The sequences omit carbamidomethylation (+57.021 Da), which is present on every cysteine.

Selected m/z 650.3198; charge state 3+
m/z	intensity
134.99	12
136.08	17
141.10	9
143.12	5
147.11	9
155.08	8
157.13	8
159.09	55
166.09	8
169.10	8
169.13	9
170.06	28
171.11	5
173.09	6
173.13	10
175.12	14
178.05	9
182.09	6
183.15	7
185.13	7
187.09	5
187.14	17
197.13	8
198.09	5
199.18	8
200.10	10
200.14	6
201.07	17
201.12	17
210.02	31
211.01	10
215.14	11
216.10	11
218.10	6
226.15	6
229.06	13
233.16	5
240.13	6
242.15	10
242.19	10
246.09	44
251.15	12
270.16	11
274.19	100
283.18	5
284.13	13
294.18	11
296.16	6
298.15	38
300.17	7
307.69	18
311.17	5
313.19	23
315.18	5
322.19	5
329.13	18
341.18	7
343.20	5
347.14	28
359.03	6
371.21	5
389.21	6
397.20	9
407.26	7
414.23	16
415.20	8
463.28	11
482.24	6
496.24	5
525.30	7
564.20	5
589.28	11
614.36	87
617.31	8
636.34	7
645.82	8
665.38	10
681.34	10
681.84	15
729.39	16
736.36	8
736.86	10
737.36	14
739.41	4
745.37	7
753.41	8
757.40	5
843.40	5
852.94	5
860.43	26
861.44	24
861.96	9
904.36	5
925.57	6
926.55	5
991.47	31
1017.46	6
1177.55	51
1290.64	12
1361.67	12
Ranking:
1) MNTLQAIWMMDPKDVR - 99%
Modified residues: none | Molecular formula: C84H137N23O24S3 | Precursor error: +0.3 ppm | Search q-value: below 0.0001 | Species: Homo sapiens | Precursor neutral mass: 1947.938 Da
Fragment ions: 157.13 (internal AI-CO), 159.09 (imm W), 175.12 (y(1)), 185.13 (internal AI), 187.14 (internal TL-CO), 197.13 (internal TL-H2O), 198.09 (internal NT-H2O), 200.10 (internal QA), 215.14 (internal TL), 216.10 (internal NT), 218.10 (a(2)), 226.15 (internal PK), 229.06 (b(2)-NH3), 242.15 (internal LQ), 246.09 (b(2)), 274.19 (y(2)), 300.17 (internal IW), 307.69 (y(5)++), 313.19 (internal LQA), 329.13 (b(3)-H2O), 341.18 (internal DPK), 343.20 (internal TLQ), 347.14 (b(3)), 371.21 (y(3)-H2O), 389.21 (y(3)), 414.23 (internal TLQA), 496.24 (y(8)++), 589.28 (y(9)++), 614.36 (y(5)), 645.82 (y(10)++), 681.34 (y(11)++), 681.84 (y(11)++ 13C), 729.39 (y(6)), 736.36 (y(12)-H2O++), 736.86 (y(12)-NH3++), 737.36 (y(12)-NH3++ 13C), 745.37 (y(12)++), 843.40 (y(7)-NH3), 860.43 (y(7)), 991.47 (y(8)), 1177.55 (y(9)), 1290.64 (y(10)), 1361.67 (y(11))

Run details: The study's record names Homo sapiens and Mus musculus. The protein sample was treated with trypsin for digestion. Recorded on Q Exactive.